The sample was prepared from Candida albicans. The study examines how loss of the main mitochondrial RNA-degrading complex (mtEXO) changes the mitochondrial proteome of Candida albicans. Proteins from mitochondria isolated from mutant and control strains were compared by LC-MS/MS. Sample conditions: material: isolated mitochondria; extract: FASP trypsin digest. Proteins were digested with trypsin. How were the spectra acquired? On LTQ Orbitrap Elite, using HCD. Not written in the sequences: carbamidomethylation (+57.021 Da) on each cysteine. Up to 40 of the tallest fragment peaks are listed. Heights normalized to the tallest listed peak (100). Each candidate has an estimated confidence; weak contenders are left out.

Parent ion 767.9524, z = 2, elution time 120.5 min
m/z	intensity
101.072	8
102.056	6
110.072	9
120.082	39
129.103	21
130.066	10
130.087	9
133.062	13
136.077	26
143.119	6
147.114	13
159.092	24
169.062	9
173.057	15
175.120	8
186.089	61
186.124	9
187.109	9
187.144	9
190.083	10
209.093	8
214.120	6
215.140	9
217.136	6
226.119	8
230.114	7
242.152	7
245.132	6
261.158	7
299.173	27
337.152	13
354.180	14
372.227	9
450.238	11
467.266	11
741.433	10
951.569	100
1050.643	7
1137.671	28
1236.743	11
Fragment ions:
  951.57 y9
  186.09 b2
  1137.67 y11
  299.17 b3
  1236.74 y12
  467.27 b5-H2O
  741.43 y7
  169.06 b2-NH3
  187.11 VS internal
  175.12 y1
  101.07 Imm-Q
  1050.64 y10
  242.15 QI internal
  102.06 Imm-E
Call: GQIVSVPIGPELLGR (very high)
Modifications: none
Precursor error: +1.5 ppm
Explained intensity: 49%
Bonds covered: 7 of 14
Protein match: ATP synthase subunit alpha (ATP1, A0A1D8PDC4)
Species: Candida albicans
Termini: one end was not made by the enzyme
Residues whose order the peaks leave open: G1-Q2, P7-I8, G9-G14